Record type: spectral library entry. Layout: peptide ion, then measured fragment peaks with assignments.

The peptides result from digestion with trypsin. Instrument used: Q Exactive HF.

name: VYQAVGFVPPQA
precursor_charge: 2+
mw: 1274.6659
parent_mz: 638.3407
moz: [101.07, 104.02, 110.07, 115.09, 120.08, 126.05, 129.10, 130.09, 136.08, 143.08, 143.12, 147.11, 155.08, 159.09, 169.13, 171.11, 171.15, 172.11, 175.12, 183.11, 183.15, 187.14, 191.08, 192.07, 195.11, 197.13, 198.12, 199.18, 200.10, 201.09, 201.12, 204.13, 205.10, 211.14, 212.10, 212.14, 218.11, 219.08, 224.04, 226.12, 227.17, 228.13, 235.14, 244.16, 263.14, 270.18, 274.19, 275.10, 282.18, 284.16, 292.13, 295.17, 297.16, 298.14, 298.17, 299.17, 304.16, 305.16, 315.16, 323.17, 325.18, 339.16, 341.18, 363.16, 375.20, 391.20, 392.19, 395.26, 403.23, 412.22, 417.21, 434.24, 458.24, 459.16, 462.23, 474.27, 486.23, 511.28, 516.28, 561.30, 564.28, 584.32, 585.30, 602.33, 618.32, 651.34, 654.39, 658.36, 666.32, 719.27, 742.32, 765.39, 798.40, 832.35, 856.43, 864.46, 865.50, 956.45, 957.45, 1055.53]
intensity: [12, 2, 16, 2, 15, 3, 13, 4, 17, 8, 4, 7, 3, 4, 3, 4, 4, 2, 8, 2, 3, 2, 10, 5, 10, 5, 2, 2, 11, 7, 4, 3, 2, 2, 3, 7, 4, 6, 14, 14, 2, 2, 7, 4, 5, 2, 2, 2, 2, 2, 9, 3, 2, 5, 2, 5, 6, 3, 32, 13, 2, 2, 5, 6, 4, 11, 2, 2, 4, 100, 3, 3, 2, 2, 11, 3, 4, 2, 3, 2, 2, 2, 2, 3, 4, 4, 5, 2, 3, 2, 2, 5, 4, 2, 2, 3, 3, 3, 4, 2]
annotation: ["immonium Q", null, null, null, "immonium F", null, null, null, "immonium Y", null, null, null, null, null, null, null, null, null, null, null, null, null, null, null, null, null, null, null, "y2-H2O", "y2-NH3", null, null, null, null, null, null, "y2", null, null, null, null, "internal AVG", "a2", null, "b2", null, null, null, null, null, null, null, "y3-H2O", "y3-NH3", null, "internal QAV", "internal VGF", null, "y3", "internal PPQ", null, null, null, "internal YQA", "internal AVGF", "b3", null, null, "internal VGFV", "y4", null, "a4", null, null, "b4", null, null, "y5", null, "b5", null, null, null, null, "b6", null, null, "y6", null, null, null, "b7", null, null, null, "b8", null, null, null, null]
Assignment confidence: 0.99

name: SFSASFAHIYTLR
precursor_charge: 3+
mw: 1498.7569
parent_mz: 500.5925
moz: [102.05, 104.02, 104.05, 105.07, 110.07, 113.07, 120.08, 129.10, 130.06, 130.09, 131.08, 136.07, 143.12, 144.08, 147.11, 157.13, 158.09, 159.08, 159.09, 162.09, 173.13, 175.12, 177.10, 181.06, 183.11, 185.13, 198.09, 199.07, 199.18, 201.12, 204.13, 205.10, 207.11, 209.10, 210.02, 210.19, 215.14, 216.10, 223.15, 224.04, 227.17, 228.10, 235.11, 246.11, 246.15, 251.15, 260.20, 271.18, 274.19, 284.16, 288.13, 288.20, 298.21, 304.13, 306.14, 312.15, 316.17, 322.19, 329.18, 342.21, 347.17, 356.17, 359.24, 375.17, 389.25, 397.26, 401.73, 421.23, 437.25, 437.75, 442.24, 443.20, 449.26, 490.28, 510.78, 534.30, 552.31, 554.30, 561.32, 573.27, 589.81, 598.30, 601.27, 624.82, 633.34, 638.32, 643.41, 665.39, 673.35, 674.40, 734.41, 787.48, 802.45, 804.45, 873.49, 875.49, 898.51, 1020.56, 1021.54, 1107.59]
intensity: [2, 3, 2, 17, 18, 2, 52, 13, 2, 5, 10, 3, 2, 5, 12, 2, 3, 9, 4, 13, 3, 22, 5, 10, 2, 2, 2, 5, 4, 2, 2, 2, 100, 4, 2, 7, 3, 48, 3, 5, 2, 4, 13, 7, 2, 4, 2, 2, 2, 2, 2, 3, 2, 3, 3, 3, 2, 2, 13, 3, 3, 3, 2, 6, 3, 3, 12, 2, 7, 2, 2, 2, 2, 9, 4, 2, 23, 13, 34, 3, 4, 3, 4, 2, 10, 2, 3, 24, 2, 41, 3, 49, 23, 2, 17, 2, 4, 5, 2, 6]
annotation: [null, null, null, null, "immonium H", null, "immonium F", null, null, null, "internal SA-CO", "immonium Y", null, null, null, null, "y1-NH3", "internal SA", null, null, null, "y1", null, null, null, null, null, null, null, null, null, null, "a2", "internal AH", null, null, "internal TL", null, "internal HI-CO", null, null, "internal SAS-H2O", "b2", "internal SAS", null, "internal HI", null, "y2-NH3", null, null, "internal FSA-H2O", "y2", null, "b3-H2O", "internal FSA", null, null, "internal AHI", null, null, null, "internal FAH", null, "b4-H2O", "y3", null, "y6++", null, "y7++", null, null, "internal SFAH", null, null, "y8++", "y4-H2O", "y4", "y9++", null, null, "y10++", null, null, "y11-NH3++", "y11++", null, null, "y5", null, null, null, null, "y6", null, "y7", null, null, "y8", null, "y9"]
Assignment confidence: 0.99

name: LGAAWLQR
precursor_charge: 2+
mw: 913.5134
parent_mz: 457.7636
moz: [101.00, 101.07, 104.02, 104.05, 110.07, 112.09, 115.09, 116.07, 119.05, 120.08, 123.99, 127.09, 129.07, 129.10, 130.09, 132.98, 136.08, 138.05, 141.10, 143.08, 143.12, 147.11, 157.11, 157.13, 158.06, 158.09, 159.09, 170.06, 171.11, 171.13, 175.10, 175.12, 177.10, 178.05, 183.15, 185.16, 187.07, 187.09, 187.14, 192.01, 192.05, 192.07, 197.13, 199.18, 200.10, 201.12, 202.59, 207.11, 210.02, 211.14, 215.14, 224.04, 227.17, 229.00, 229.12, 230.12, 233.16, 237.13, 242.15, 251.00, 252.03, 258.12, 266.05, 268.16, 269.12, 272.17, 279.08, 285.19, 286.15, 293.16, 295.06, 299.14, 300.84, 301.67, 303.18, 313.19, 326.14, 327.13, 344.16, 361.18, 386.18, 399.23, 400.24, 416.26, 427.21, 455.21, 471.27, 474.27, 499.26, 570.32, 585.31, 587.35, 589.35, 602.34, 673.38, 694.42, 744.41, 750.41, 801.43, 803.43]
intensity: [3, 5, 7, 4, 15, 5, 8, 4, 4, 16, 13, 3, 3, 16, 5, 2, 93, 3, 2, 5, 11, 6, 2, 4, 3, 9, 16, 2, 50, 3, 3, 53, 2, 25, 5, 2, 3, 4, 3, 3, 3, 27, 9, 5, 2, 7, 2, 4, 100, 3, 2, 39, 4, 7, 4, 2, 3, 2, 24, 3, 8, 5, 3, 3, 2, 3, 2, 5, 8, 4, 3, 41, 4, 3, 13, 3, 2, 11, 9, 16, 2, 4, 3, 24, 2, 4, 2, 24, 4, 2, 6, 51, 4, 51, 37, 3, 26, 14, 79, 5]
annotation: [null, "immonium Q", null, null, null, "immonium R-NH3", null, null, null, null, null, null, null, null, null, null, null, null, null, null, "a2", null, "y1-H2O", null, null, "y1-NH3", "immonium W", null, "b2", null, null, "y1", null, null, null, null, null, null, null, null, null, null, null, null, "internal GAA", null, null, null, null, null, null, null, null, null, null, null, null, null, "b3", null, null, null, null, null, null, null, null, "a4", "y2-NH3", "y4-NH3++", null, null, null, "y4++", "y2", "b4", null, null, null, null, "internal GAAW", "y3-NH3", null, "y3", null, null, "a5", null, "b5", null, "y4-NH3", null, null, "y4", "y5", null, "y6", null, "y7", null]
Assignment confidence: 0.99

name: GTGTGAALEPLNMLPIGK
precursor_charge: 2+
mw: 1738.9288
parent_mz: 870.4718
moz: [104.02, 129.10, 131.08, 141.07, 147.11, 159.08, 183.15, 186.12, 198.09, 200.10, 204.13, 210.02, 211.14, 216.10, 224.04, 230.11, 238.08, 242.11, 259.14, 268.16, 269.12, 271.14, 272.12, 281.12, 285.19, 286.18, 287.13, 299.13, 317.15, 317.22, 325.19, 338.14, 340.16, 356.15, 358.17, 359.17, 366.14, 370.17, 380.23, 382.17, 383.16, 396.26, 399.20, 400.18, 409.18, 414.27, 427.19, 436.21, 441.21, 442.22, 445.20, 453.24, 454.20, 456.23, 470.24, 480.22, 498.23, 513.27, 516.24, 524.28, 527.35, 541.31, 552.28, 554.29, 567.26, 569.31, 582.28, 583.31, 584.31, 593.30, 601.32, 611.31, 621.32, 627.27, 658.39, 659.39, 666.36, 669.31, 670.36, 680.34, 681.33, 696.33, 698.35, 722.33, 740.35, 758.36, 769.38, 772.43, 779.44, 811.43, 882.48, 965.54, 982.57, 1093.59, 1106.52, 1111.62, 1224.70, 1295.73, 1366.74, 1423.78]
intensity: [2, 7, 5, 3, 3, 10, 8, 5, 8, 3, 25, 3, 7, 5, 4, 3, 2, 4, 2, 4, 3, 4, 4, 2, 2, 3, 4, 3, 3, 7, 11, 4, 5, 5, 4, 4, 3, 4, 2, 3, 7, 5, 2, 2, 8, 100, 22, 3, 3, 3, 4, 2, 8, 14, 3, 10, 23, 3, 3, 3, 12, 5, 3, 2, 6, 14, 3, 3, 2, 5, 2, 11, 2, 4, 5, 3, 4, 3, 2, 2, 2, 3, 8, 4, 8, 3, 3, 7, 3, 3, 3, 3, 59, 6, 5, 19, 19, 14, 3, 4]
annotation: [null, "y1-H2O", "a2", "b2-H2O", "y1", "b2", "internal PL-CO", "y2-H2O", "b3-H2O", "internal GAA", "y2", null, "internal PL", "b3", null, "internal TGA", null, null, null, "internal PIG", null, null, null, null, null, null, "internal GTGA", "b4-H2O", "b4", "y3", "internal PLN", null, null, "b5-H2O", null, "internal LNM", null, null, null, null, null, "y4-H2O", null, null, null, "y4", "b6-H2O", null, null, null, "b6", null, null, "internal PLNM", null, null, "b7-H2O", null, "b7", null, "y5", null, null, null, null, "internal PLNML", null, null, null, null, null, "b8-H2O", null, null, "y6", null, "internal PLNMLP", null, null, null, null, null, null, null, "b9-H2O", "b9", null, "y7", null, null, null, "y9-NH3", "y9", "y10-H2O", null, "y10", "y11", "y12", null, "y14"]
Assignment confidence: 0.99